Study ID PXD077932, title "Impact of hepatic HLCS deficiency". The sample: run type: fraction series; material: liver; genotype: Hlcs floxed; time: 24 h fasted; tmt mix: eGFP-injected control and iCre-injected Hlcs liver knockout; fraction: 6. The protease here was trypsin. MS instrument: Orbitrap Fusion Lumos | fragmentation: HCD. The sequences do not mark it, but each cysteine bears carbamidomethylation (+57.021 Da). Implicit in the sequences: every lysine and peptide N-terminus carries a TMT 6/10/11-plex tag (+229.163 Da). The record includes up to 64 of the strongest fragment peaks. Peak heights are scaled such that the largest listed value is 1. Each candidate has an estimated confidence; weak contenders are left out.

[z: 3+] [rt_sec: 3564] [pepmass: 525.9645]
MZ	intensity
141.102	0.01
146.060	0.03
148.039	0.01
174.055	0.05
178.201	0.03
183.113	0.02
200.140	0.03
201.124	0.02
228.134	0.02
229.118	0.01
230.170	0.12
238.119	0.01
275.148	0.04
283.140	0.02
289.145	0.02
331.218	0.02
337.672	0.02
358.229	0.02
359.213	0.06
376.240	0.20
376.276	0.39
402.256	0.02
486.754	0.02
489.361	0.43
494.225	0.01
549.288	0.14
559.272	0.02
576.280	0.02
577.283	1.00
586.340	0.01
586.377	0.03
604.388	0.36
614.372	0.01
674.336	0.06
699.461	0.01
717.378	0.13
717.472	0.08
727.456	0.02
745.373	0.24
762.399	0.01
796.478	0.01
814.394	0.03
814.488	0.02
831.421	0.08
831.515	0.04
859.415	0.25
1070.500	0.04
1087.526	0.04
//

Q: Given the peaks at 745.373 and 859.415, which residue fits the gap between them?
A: With a residue mass of 114.043, asparagine (N) matches the gap of 114.042.

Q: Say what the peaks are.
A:
y1 +K 376.276
y2 +L 489.361
y3 +D 604.388
y4 +L 717.472
y5 +N 831.515
b1 +E 359.213
b2 +W(+31.99) 577.283
b3 +P 674.336
b4 +A 745.373
b5 +N 859.415
b7 +LD 1087.526
y3-18 586.377
y4-18 699.461
y5-17 814.488
b2-18 559.272
b7-17 1070.500
a1 331.218
a2 549.288
a4 717.378
a5 831.421
internal NL-28 200.140
internal LD-28 201.124
internal NL 228.134
internal LD 229.118
internal PAN 283.140
whole tag 230.170

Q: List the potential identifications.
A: EW(+31.99)PANLDLK [0.90]

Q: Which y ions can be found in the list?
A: y1, y2, y3, y4 and y5.

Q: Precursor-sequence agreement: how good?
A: The deviation from the calculated m/z of 525.9643 is +0.4 ppm.

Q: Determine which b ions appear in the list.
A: b1, b2, b3, b4, b5 and b7.